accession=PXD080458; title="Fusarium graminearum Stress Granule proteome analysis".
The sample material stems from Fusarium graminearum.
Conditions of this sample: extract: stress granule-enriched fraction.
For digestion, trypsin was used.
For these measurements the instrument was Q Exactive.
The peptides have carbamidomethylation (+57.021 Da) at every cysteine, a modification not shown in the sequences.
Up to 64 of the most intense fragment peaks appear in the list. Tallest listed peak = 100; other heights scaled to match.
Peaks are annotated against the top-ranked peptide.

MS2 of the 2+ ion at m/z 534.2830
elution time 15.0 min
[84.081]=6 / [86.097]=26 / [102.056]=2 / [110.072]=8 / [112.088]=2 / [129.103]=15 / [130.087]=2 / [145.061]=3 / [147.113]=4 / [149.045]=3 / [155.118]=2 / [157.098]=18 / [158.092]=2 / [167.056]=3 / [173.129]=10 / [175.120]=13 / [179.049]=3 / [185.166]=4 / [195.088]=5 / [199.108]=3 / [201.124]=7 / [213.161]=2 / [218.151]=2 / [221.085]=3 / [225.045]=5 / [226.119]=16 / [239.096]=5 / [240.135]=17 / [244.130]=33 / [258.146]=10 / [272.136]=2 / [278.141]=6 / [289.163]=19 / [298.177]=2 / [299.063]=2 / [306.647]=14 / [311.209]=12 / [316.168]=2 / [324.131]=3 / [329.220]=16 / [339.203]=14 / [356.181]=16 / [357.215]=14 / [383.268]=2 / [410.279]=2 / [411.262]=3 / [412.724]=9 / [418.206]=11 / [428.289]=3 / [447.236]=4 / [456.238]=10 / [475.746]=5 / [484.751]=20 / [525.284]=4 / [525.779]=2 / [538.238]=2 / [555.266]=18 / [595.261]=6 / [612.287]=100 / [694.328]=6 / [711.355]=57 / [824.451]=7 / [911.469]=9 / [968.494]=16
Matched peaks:
mz,ion
612.287,y5
711.355,y6
244.130,b3
86.097,imm(L/I)
484.751,y9^2
289.163,y2
157.098,b2
555.266,y4
240.135,internal GSL-18
968.494,y9
226.119,b3-18
356.181,y6^2
329.220,a4
129.103,a2
357.215,b4
306.647,y5^2
339.203,b4-18
175.120,y1
418.206,y3
173.129,internal SL-28
258.146,internal GSL
456.238,y8^2
412.724,y7^2
911.469,y8
110.072,imm(H)
201.124,internal SL
595.261,y5-17
694.328,y6-17
475.746,y9-18^2
195.088,internal GH
185.166,internal LV-28
525.284,precursor-18^2
447.236,y8-18^2
324.131,internal GHE
145.061,internal GS
272.136,y2-17
102.056,imm(E)
112.088,imm(R-17)
158.092,y1-17
213.161,internal LV
538.238,y4-17
First choice: VGSLVGHENR
Estimated probability: 99%
Competing matches: nothing close
Mods: none; Precursor mass error: -0.5 ppm; Intensity explained: 87%; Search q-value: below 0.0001; Order not shown by the fragments: none